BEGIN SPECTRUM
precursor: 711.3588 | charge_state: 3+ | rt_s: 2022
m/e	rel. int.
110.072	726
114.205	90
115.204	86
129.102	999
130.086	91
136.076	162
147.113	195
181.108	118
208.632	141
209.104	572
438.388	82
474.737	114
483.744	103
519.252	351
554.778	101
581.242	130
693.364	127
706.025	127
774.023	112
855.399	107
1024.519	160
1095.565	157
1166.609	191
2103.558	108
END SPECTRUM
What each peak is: imm(H) = 110.072, y1-H2O = 129.102, y1-NH3 = 130.086, imm(Y) = 136.076, y1 = 147.113, a2 = 181.108, b2 = 209.104, b8-H2O²⁺ = 474.737, b8²⁺ = 483.744, b9²⁺ = 519.252, b10²⁺ = 554.778, b5 = 581.242, b16²⁺ = 855.399, y9 = 1024.519, y10 = 1095.565, y11 = 1166.609
Assignment: HANEEEKKAAATTAQEYLK
Probability: 90%
Mods: none; Chemical formula: C91H146N26O33; Intensity explained: 83%; From protein: Villin-1 (VIL1, P09327); Taxon: Homo sapiens; Observed mass: 2131.055 Da; Order not shown by the fragments: H1-A2, N3-E5, E6-K8, A11-E16, Y17-L18

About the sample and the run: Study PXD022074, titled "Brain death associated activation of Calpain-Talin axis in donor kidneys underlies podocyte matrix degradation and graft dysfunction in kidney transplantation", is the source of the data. Organism(s): Homo sapiens. The sample: run type: fraction series; material: kidney cortex biopsy, pooled; fraction: gel slice 08. Cleaved with trypsin. The mass spectrometer used for acquisition was Q Exactive HF.